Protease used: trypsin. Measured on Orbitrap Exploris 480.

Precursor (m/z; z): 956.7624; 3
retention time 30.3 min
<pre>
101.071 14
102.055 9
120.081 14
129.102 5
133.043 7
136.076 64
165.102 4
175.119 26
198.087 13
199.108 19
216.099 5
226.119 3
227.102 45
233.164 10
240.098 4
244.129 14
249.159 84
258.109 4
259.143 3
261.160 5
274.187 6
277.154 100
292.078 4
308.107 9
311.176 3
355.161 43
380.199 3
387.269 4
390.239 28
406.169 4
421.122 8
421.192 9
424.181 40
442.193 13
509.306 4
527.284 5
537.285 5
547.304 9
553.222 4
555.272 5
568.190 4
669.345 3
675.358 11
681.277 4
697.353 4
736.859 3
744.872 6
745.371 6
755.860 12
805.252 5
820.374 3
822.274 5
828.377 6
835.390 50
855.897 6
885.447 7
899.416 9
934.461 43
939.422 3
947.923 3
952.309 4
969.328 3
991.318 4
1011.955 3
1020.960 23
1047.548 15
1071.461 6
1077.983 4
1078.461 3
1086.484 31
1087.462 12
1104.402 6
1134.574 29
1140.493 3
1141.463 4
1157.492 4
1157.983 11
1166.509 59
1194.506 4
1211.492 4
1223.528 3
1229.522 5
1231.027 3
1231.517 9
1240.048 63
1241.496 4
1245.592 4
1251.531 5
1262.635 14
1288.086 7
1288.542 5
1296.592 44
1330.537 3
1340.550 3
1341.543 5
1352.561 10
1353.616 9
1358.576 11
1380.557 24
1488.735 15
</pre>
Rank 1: YLLFC(+57.02)MENSAEPEQSLVC(+57.02)QC(+57.02)LVR, carrying a sodium ion in place of a proton (+21.982 Da) at an undetermined site, probability 90%
Annotation:
- Imm-Q, 101.071
- Imm-E, 102.055
- Imm-F, 120.081
- Imm-C(cam), 133.043
- Imm-Y, 136.076
- y1, 175.119
- internal-QS-H2O, 198.087
- internal-PE-CO, 199.108
- internal-QS, 216.099
- internal-PE, 227.102
- internal-LF-CO, 233.164
- internal-EQ-H2O, 240.098
- a2, 249.159
- internal-EQ, 258.109
- b2-H2O, 259.143
- internal-LF, 261.160
- y2, 274.187
- b2, 277.154
- internal-C(+57.02)M, 292.078
- internal-FC(+57.02), 308.107
- internal-PEQ, 355.161
- y3, 387.269
- b3, 390.239
- internal-C(+57.02)ME, 421.122
- internal-LFC(+57.02), 421.192
- internal-PEQS, 442.193
- y4, 547.304
- internal-FC(+57.02)ME, 568.190
- y5, 675.358
- y12 2+, 744.872
- y12 2+ iso1, 745.371
- y13 2+, 820.374
- b6, 828.377
- y6, 835.390
- y14 2+, 855.897
- y15 2+, 899.416
- y7, 934.461
- b7-H2O, 939.422
- y16-NH3 2+, 947.923
- y17-H2O 2+, 1011.955
- y17 2+, 1020.960
- y8, 1047.548
- b8, 1071.461
- y18 2+, 1086.484
- y9, 1134.574
- b9-H2O, 1140.493
- b9-NH3, 1141.463
- y19-H2O 2+, 1157.492
- y19-NH3 2+, 1157.983
- y19 2+, 1166.509
- b10, 1229.522
- y20-H2O 2+, 1231.027
- y20-NH3 2+, 1231.517
- y10-NH3, 1245.592
- y10, 1262.635
- a11, 1352.561
- b11, 1380.557
- y12, 1488.735